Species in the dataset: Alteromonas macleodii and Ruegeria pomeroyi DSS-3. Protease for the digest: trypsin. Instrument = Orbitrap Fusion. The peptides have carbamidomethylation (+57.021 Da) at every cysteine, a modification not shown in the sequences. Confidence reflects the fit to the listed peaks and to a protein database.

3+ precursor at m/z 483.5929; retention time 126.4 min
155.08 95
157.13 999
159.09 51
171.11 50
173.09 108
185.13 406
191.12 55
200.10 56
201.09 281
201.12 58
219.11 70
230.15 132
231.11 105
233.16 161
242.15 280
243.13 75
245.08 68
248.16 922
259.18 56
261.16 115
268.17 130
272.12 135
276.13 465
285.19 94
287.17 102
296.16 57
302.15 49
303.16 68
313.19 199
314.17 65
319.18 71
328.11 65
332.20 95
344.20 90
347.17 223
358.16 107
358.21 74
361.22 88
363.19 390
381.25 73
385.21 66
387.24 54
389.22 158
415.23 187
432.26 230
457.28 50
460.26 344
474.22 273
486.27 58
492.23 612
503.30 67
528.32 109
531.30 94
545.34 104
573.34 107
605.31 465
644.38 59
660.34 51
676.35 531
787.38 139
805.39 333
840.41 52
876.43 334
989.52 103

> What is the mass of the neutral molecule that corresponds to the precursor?
1447.757 Da, the result of (m/z minus 1.00728) times 3.

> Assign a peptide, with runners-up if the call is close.
ALGAFLAEAIEDTK
Assignment confidence: high, 99%
Other contenders: n/a

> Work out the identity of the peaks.
a2+ = 157.13, y2+ = 248.16, y4+ = 492.23, y6+ = 676.35, int GAF = 276.13, y5+ = 605.31, b2+ = 185.13, y3+ = 363.19, b5+ = 460.26, y8+ = 876.43, y7+ = 805.39, int AE = 201.09, b3+ = 242.15, y4-H2O+ = 474.22, a5+ = 432.26, b4+ = 313.19, int FL-CO = 233.16, int LGAF = 389.22, y7-H2O+ = 787.38, int AEA = 272.12, y2-H2O+ = 230.15, int FL = 261.16, y3-H2O++ = 173.09, int IED = 358.16, b6+ = 573.34, a6+ = 545.34, y9+ = 989.52, int AFL = 332.20, a4+ = 285.19, int IE = 243.13, int AF = 219.11, y5++ = 303.16, int ED = 245.08, int LAEA = 385.21, int LAE = 314.17, int LAE-H2O = 296.16, int AF-CO = 191.12, int LG = 171.11

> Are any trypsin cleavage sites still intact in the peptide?
No missed cleavages.